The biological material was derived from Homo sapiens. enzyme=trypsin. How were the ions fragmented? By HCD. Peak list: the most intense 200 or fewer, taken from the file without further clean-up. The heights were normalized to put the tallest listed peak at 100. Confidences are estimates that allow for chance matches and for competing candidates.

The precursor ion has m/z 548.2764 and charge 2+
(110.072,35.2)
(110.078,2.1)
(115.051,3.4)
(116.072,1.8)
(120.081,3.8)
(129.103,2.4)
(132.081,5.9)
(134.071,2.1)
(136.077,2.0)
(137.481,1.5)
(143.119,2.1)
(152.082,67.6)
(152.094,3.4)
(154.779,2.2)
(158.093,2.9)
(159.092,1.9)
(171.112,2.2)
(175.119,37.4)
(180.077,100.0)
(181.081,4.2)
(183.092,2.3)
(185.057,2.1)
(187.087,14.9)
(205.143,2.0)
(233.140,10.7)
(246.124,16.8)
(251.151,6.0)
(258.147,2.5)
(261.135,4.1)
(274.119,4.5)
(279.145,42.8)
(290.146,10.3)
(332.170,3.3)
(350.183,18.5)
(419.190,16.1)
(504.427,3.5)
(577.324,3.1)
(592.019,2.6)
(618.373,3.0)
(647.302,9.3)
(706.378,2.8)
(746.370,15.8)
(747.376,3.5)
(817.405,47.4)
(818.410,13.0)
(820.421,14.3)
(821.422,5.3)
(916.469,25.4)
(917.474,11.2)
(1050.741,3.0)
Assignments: 180.077 b1, 152.082 a1, 817.405 y7, 279.145 b2, 175.119 y1, 110.072 immonium H, 916.469 y8, 350.183 b3, 419.190 y3, 746.370 y6, 818.410 y7 M+1, 917.474 y8 M+1, 290.146 y2, 647.302 y5, 251.151 a2, 181.081 b1 M+1, 261.135 b2-18, 747.376 y6 M+1, 332.170 b3-18, 158.093 y1-17, 171.112 internal-VA, 143.119 internal-VA-28
Putative peptide: (ac)-HVAVLDEDR (firm)
Formula: C46H74N14O17
Calculated monoisotopic mass: 1094.5356 Da
Error: +2.4 ppm
Neutral mass: 1094.538 Da